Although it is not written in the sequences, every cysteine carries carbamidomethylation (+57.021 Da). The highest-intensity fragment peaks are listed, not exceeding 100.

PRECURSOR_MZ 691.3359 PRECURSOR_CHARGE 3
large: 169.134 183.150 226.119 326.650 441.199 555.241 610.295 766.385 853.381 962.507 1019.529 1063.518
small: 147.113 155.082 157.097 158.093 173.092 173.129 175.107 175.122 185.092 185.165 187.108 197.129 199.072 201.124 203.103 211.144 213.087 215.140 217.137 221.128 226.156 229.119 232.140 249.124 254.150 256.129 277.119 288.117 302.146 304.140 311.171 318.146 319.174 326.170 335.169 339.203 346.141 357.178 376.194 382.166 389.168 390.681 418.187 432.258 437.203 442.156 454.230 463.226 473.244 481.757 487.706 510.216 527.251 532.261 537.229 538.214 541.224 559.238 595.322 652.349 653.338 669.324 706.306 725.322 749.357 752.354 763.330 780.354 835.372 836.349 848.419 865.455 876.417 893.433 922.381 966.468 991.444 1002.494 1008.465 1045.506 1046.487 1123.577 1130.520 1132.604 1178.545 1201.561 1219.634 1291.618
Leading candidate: TTADSTFESLGPVNGYLSGR (high, 99%)
Modified residues: none; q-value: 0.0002; Residues whose order the peaks leave open: A3-D4, S5-S9
Assignments:
175.122,y_1+
232.140,y_2+
319.174,y_3+
432.258,y_4+
595.322,y_5+
652.349,y_6+
766.385,y_7+
865.455,y_8+
962.507,y_9+
481.757,y_9++
1019.529,y_10+
1132.604,y_11+
203.103,b_2+
389.168,b_4+
158.093,y_1-NH3+
302.146,y_3-NH3+
749.357,y_7-NH3+
473.244,y_9-NH3++
1002.494,y_10-NH3+
185.092,b_2-H2O+
256.129,b_3-H2O+
559.238,b_6-H2O+
706.306,b_7-H2O+
922.381,b_9-H2O+
175.107,a_2+
254.150,GPV internal
288.117,TAD internal
311.171,PVN internal

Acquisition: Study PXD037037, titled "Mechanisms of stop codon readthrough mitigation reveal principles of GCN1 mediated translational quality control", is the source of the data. Organisms in this study: Caenorhabditis elegans and Homo sapiens. enzyme=trypsin. Peptides were fragmented with HCD and the spectra were recorded on Q Exactive HF.